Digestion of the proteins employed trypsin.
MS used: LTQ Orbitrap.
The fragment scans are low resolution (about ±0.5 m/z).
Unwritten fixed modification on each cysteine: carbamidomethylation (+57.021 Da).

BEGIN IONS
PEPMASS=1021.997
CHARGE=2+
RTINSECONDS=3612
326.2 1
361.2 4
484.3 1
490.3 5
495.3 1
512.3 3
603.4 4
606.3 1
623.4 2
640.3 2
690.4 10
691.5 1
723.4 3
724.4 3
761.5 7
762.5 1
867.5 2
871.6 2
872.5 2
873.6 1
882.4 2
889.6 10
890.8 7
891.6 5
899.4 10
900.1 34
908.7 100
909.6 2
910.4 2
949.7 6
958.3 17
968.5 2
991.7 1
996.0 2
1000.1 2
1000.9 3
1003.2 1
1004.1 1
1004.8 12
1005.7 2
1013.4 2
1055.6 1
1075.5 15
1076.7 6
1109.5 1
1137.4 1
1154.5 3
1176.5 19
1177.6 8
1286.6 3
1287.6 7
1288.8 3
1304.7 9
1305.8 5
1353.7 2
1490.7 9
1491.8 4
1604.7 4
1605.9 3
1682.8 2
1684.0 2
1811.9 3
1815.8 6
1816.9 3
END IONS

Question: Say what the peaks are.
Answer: y3 361.2, y4 490.3, y5 603.4, y6 690.4, y7 761.5, y8 889.6, y10 1075.5, y11 1176.5, y12 1304.7, y13 1490.7, y14 1604.7, y16 1815.8, y16^2 908.7, y17^2 958.3, b10 1154.5, b12 1353.7, b15 1682.8, b16 1811.9, y8-17 872.5, y12-18 1286.6, y12-17 1287.6, y16-18^2 899.4, y6+i 691.5, y7+i 762.5, y8-17+i 873.6, y10+i 1076.7, y11+i 1177.6, y12-17+i 1288.8, y12+i 1305.8, y13+i 1491.8, y16+i 1816.9

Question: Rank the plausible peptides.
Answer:
* KVPNNWQTGEQASLEEGR (very high, 99%)

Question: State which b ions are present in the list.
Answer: b10, b12, b15 and b16.

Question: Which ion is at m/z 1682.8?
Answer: Identity of m/z 1682.8: b15 - the first 15 residues (KVPNNWQTGEQASLE), charge 1+.

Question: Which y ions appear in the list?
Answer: y3, y4, y5, y6, y7, y8, y10, y11, y12, y13, y14, y16 and y17.